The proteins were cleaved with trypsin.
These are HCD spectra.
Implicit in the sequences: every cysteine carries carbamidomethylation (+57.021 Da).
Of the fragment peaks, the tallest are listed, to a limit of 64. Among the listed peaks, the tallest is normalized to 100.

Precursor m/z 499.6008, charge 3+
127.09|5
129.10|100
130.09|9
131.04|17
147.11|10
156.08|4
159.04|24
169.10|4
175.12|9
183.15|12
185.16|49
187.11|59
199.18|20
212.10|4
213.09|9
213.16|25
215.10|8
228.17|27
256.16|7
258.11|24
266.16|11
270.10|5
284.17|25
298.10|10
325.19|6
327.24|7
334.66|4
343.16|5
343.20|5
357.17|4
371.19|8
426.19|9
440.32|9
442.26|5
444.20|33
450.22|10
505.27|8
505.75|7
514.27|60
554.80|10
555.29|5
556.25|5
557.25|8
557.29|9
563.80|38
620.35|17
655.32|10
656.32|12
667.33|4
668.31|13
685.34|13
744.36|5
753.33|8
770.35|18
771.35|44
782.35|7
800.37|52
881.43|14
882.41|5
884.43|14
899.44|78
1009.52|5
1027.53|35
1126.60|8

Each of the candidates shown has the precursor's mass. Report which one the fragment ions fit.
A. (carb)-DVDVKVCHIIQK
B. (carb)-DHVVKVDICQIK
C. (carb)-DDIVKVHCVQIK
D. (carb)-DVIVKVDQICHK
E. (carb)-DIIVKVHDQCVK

(D)
Match counts for b and y ions: 4 for A, 2 for B, 2 for C, 16 for D and 2 for E.

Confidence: firm, 99%
Explained peaks: 129.10 (y1-18); 899.44 (y7); 514.27 (y8^2); 187.11 (int. VD-28); 800.37 (y6); 185.16 (int. VI-28); 563.80 (y9^2); 1027.53 (y8); 444.20 (y3); 228.17 (int. VK); 213.16 (int. VI); 284.17 (y2); 258.11 (b2); 159.04 (b1); 620.35 (y10^2); 131.04 (a1); 881.43 (y7-18); 685.34 (y5); 668.31 (y5-17); 266.16 (y2-18); 298.10 (int. CH); 450.22 (y7^2); 147.11 (y1); 554.80 (y9-18^2); 557.29 (y4); 426.19 (y3-18); 130.09 (y1-17); 440.32 (int. VIVK); 215.10 (int. VD); 371.19 (b3); 505.27 (y8-18^2); 1126.60 (y9); 782.35 (y6-18); 505.75 (y8-17^2); 327.24 (int. VKV); 882.41 (y7-17); 343.16 (int. VDQ); 555.29 (y9-17^2); 1009.52 (y8-18); 442.26 (int. VKVD); 270.10 (int. CH-28); 343.20 (a3); 357.17 (int. DQI); 667.33 (b11-17^2); 334.66 (y5-17^2)